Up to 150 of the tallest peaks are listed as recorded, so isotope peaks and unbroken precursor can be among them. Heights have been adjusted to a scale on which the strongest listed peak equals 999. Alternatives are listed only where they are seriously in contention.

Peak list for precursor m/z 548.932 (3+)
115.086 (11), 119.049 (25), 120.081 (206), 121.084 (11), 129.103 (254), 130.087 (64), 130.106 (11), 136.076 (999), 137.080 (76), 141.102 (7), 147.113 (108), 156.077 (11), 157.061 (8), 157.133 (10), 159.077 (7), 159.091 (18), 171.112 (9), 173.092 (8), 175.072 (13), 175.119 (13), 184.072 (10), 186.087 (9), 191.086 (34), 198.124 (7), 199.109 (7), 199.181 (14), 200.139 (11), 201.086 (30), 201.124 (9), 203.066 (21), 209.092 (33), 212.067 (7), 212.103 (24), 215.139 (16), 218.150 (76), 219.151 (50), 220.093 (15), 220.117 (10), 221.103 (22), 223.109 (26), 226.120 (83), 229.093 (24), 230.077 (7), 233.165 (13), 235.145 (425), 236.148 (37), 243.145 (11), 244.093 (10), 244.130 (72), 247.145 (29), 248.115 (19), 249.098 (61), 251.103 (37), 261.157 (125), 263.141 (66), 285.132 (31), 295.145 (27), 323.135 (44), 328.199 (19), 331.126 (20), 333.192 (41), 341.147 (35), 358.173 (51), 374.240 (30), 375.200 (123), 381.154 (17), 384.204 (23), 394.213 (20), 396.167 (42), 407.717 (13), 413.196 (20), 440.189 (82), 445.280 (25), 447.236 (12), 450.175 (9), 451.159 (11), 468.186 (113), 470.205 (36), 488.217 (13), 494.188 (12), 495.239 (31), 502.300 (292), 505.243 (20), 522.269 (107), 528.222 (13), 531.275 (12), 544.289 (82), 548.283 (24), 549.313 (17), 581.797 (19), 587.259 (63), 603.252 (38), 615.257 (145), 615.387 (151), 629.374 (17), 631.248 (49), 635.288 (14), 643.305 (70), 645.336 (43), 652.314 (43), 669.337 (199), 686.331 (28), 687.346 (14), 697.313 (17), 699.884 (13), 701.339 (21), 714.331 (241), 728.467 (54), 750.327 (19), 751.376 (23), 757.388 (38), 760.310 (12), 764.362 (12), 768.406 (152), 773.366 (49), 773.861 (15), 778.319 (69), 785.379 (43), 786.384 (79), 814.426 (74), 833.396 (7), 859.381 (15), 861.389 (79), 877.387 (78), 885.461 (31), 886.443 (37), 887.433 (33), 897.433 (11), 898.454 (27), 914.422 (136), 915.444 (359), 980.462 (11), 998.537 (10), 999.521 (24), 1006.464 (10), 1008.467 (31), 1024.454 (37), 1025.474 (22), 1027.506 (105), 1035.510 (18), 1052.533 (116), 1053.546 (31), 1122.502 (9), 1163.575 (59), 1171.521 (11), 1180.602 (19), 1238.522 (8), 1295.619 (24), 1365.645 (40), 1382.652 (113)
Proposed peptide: VYSDQHFVFFNNK (99%)
Chemical formula: C78H105N19O21; Theoretical neutral mass: 1643.7732 Da; Bond coverage: 11 of 12; Source protein: General stress protein 16U (yceD5, A0ABY3Z090); Species: Streptomyces rimosus; Precursor neutral mass: 1643.774 Da
Ions assigned: imm(Y) 136.076, a2 235.145, y1-18 129.103, imm(F) 120.081, y5 669.337, y6 768.406, y2 261.157, y3 375.200, y8 1052.533, int SDQH 468.186, y11 1382.652, y1 147.113, y4 522.269, b7 877.387, imm(Y) M+1 137.080, y2-17 244.130, b2 263.141, y1-17 130.087, y9-17 1163.575, y3-17 358.173, int FV-28 219.151, y12^2 773.366, y5-17 652.314, a2 M+1 236.148, int YS 251.103, y8 M+1 1053.546, int FV 247.145, y7-17 898.454, int FF 295.145, int YS-28 223.109, y10 1295.619, int NN 229.093, int HFV 384.204, y6-17 751.376, int SD 203.066, int SDQ 331.126, int QHF 413.196, int FVF 394.213, y4-17 505.243, y9 1180.602, y8-17 1035.510, int DQH 381.154, y12^2 M+1 773.861, b7-18 859.381, int DQHF 528.222, int SD-28 175.072, int HFVF 531.275, y12-18^2 764.362, int YSDQ 494.188, y1-18 M+1 130.106, imm(F) M+1 121.084, y2-18 243.145, int DQ 244.093

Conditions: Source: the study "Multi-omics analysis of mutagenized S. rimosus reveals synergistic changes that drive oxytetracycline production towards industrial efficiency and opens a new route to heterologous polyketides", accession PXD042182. Organism(s): Streptomyces rimosus subsp. rimosus. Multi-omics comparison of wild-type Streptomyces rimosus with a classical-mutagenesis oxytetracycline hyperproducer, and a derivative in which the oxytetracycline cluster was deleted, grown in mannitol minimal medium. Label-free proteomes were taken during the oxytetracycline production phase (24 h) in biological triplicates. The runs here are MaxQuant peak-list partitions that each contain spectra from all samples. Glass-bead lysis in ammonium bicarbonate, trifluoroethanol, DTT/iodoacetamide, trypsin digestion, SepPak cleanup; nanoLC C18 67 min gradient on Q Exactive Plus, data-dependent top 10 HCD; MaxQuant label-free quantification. Experimental condition: material: cells. Digest: trypsin. Where isotope peaks gave a fragment's charge, it was converted to its singly charged m/z.